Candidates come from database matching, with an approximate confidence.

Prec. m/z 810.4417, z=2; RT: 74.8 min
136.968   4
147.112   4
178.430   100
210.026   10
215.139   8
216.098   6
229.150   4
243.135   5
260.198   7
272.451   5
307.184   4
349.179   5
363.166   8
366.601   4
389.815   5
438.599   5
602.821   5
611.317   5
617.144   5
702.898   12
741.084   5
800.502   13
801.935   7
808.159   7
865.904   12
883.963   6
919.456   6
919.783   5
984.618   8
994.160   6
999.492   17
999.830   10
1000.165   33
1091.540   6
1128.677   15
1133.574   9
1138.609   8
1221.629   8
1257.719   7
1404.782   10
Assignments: {"y1": 147.11, "b2": 216.10, "y2": 260.20, "b3": 363.17, "y13++": 702.90, "y7": 800.50, "p-NH3++": 801.94, "y9": 984.62, "y11": 1128.68, "b11": 1133.57, "y12": 1257.72, "y13": 1404.78}
Interpretation: SQFEGSALGKQLNLK (0.99)
Modifications: none
Calculated monoisotopic mass: 1618.8679 Da
Matched intensity: 26%
Source protein: Apolipoprotein A-I (APOA1, P02647)
Residues: 55-69
Taxon: Homo sapiens
Observed mass: 1618.869 Da

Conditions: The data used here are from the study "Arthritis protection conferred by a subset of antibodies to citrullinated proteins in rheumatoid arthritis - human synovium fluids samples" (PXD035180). This one is from Homo sapiens. Recorded for this sample: material: synovial fluid, immunoprecipitated; clinical group: rheumatoid arthritis. Cleavage enzyme: trypsin. Fragmentation by HCD; spectra measured on Orbitrap Fusion Lumos.